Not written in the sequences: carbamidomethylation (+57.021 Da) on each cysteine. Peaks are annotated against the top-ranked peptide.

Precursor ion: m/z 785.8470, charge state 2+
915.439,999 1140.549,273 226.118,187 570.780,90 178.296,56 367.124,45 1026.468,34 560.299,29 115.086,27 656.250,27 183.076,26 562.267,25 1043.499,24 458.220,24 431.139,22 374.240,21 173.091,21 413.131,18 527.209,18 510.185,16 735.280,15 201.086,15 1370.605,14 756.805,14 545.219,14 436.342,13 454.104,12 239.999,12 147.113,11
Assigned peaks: 147.113: y1; 173.091: a2; 183.076: b2-18; 201.086: b2; 226.118: int. PQ; 374.240: y4; 413.131: b4-18; 431.139: b4; 458.220: y9^2; 510.185: b5-18; 560.299: y6; 562.267: y11-17^2; 570.780: y11^2; 656.250: b6; 915.439: y9; 1026.468: y10-17; 1043.499: y10; 1140.549: y11; 1370.605: y13
Best candidate: EAS[+27.9949]DPQPEEADGGLK [90%]
Modifications: formylation on S3 | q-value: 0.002

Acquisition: Sample from Homo sapiens. Recorded for this sample: strain: Jurkat T cells with Raji B cells; material: cell lysate; extract: Strep-Tactin affinity purification of PD-1 complexes. Protein digestion was performed with trypsin. Acquisition instrument: Orbitrap Fusion Lumos. These are deconvoluted peaks, so an ion of higher charge, the precursor included, can appear at its 1+ m/z.